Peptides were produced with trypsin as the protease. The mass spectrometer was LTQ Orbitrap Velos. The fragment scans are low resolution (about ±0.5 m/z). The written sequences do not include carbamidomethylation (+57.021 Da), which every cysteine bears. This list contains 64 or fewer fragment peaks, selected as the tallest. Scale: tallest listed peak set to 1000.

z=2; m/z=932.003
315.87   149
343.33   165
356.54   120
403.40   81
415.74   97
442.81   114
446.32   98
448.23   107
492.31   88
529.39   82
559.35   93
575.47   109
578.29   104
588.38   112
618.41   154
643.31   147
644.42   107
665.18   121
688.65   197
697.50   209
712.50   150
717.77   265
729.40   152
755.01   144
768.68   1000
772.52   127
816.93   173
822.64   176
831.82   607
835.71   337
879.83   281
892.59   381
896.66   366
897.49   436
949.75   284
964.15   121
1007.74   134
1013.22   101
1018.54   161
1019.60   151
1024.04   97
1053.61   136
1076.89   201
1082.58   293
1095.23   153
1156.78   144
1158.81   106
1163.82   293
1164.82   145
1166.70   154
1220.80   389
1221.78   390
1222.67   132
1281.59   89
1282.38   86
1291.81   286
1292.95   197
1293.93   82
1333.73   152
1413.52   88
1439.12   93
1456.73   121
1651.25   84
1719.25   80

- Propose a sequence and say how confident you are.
  VLDPFAGSGALFLEALSR
ID confidence: 99%

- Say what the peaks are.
  446.32 y4
575.47 y5
643.31 b6
688.65 y6
768.68 y15²⁺
835.71 y7
897.49 b10-H2O
1076.89 y10
1163.82 y11
1164.82 y11 M+1
1220.80 y12
1291.81 y13
1292.95 y13 M+1
1439.12 y14
1651.25 y16

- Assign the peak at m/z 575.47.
  m/z 575.47 is identified as y5, representing the last 5 residues (EALSR), charge 1+.